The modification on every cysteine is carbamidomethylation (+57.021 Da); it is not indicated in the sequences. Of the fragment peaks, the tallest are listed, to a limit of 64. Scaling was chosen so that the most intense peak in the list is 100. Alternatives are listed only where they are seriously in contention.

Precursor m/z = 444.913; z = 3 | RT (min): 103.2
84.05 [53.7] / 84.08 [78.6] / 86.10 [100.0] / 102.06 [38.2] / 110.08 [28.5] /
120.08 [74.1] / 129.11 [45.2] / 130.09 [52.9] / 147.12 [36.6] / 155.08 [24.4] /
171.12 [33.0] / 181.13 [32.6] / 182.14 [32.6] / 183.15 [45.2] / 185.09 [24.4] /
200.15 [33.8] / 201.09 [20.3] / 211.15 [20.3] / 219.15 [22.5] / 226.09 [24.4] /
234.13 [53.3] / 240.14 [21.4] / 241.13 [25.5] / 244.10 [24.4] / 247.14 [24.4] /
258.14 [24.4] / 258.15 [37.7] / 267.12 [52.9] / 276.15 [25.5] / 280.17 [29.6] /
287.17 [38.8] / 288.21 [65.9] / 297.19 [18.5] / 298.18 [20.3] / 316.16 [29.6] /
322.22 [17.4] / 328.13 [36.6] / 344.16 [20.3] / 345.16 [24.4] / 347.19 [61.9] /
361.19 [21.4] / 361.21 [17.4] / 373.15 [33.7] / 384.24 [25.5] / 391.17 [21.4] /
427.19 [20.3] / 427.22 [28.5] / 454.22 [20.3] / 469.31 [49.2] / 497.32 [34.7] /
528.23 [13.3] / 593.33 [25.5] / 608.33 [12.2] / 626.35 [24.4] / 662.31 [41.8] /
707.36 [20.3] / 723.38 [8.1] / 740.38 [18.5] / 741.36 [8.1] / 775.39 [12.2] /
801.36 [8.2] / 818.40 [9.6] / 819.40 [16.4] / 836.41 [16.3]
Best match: KASPIENFVAEK, probability 90%
Theoretical neutral mass: 1331.7085 Da
Bond coverage: 5 of 11
Source protein: Protein translocase subunit SecA (secA, O25475)
Taxon: Helicobacter pylori
Peak annotations:
84.05 [53.7] = unknown / 84.08 [78.6] = unknown / 86.10 [100.0] = unknown / 102.06 [38.2] = unknown / 110.08 [28.5] = unknown /
120.08 [74.1] = unknown / 129.11 [45.2] = unknown / 130.09 [52.9] = unknown / 147.12 [36.6] = unknown / 155.08 [24.4] = unknown /
171.12 [33.0] = unknown / 181.13 [32.6] = unknown / 182.14 [32.6] = unknown / 183.15 [45.2] = unknown / 185.09 [24.4] = unknown /
200.15 [33.8] = unknown / 201.09 [20.3] = unknown / 211.15 [20.3] = unknown / 219.15 [22.5] = unknown / 226.09 [24.4] = unknown /
234.13 [53.3] = unknown / 240.14 [21.4] = unknown / 241.13 [25.5] = unknown / 244.10 [24.4] = unknown / 247.14 [24.4] = unknown /
258.14 [24.4] = unknown / 258.15 [37.7] = unknown / 267.12 [52.9] = unknown / 276.15 [25.5] = unknown / 280.17 [29.6] = unknown /
287.17 [38.8] = b(3) / 288.21 [65.9] = unknown / 297.19 [18.5] = unknown / 298.18 [20.3] = unknown / 316.16 [29.6] = unknown /
322.22 [17.4] = unknown / 328.13 [36.6] = unknown / 344.16 [20.3] = unknown / 345.16 [24.4] = unknown / 347.19 [61.9] = y(3) /
361.19 [21.4] = unknown / 361.21 [17.4] = unknown / 373.15 [33.7] = unknown / 384.24 [25.5] = unknown / 391.17 [21.4] = unknown /
427.19 [20.3] = unknown / 427.22 [28.5] = unknown / 454.22 [20.3] = unknown / 469.31 [49.2] = unknown / 497.32 [34.7] = unknown /
528.23 [13.3] = unknown / 593.33 [25.5] = y(5) / 608.33 [12.2] = b(6)-H2O / 626.35 [24.4] = b(6) / 662.31 [41.8] = unknown /
707.36 [20.3] = y(6) / 723.38 [8.1] = b(7)-NH3 / 740.38 [18.5] = b(7) / 741.36 [8.1] = unknown / 775.39 [12.2] = unknown /
801.36 [8.2] = unknown / 818.40 [9.6] = y(7)-H2O / 819.40 [16.4] = y(7)-NH3 / 836.41 [16.3] = y(7)

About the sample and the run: Sample conditions: organism: Helicobacter pylori. Protease: trypsin.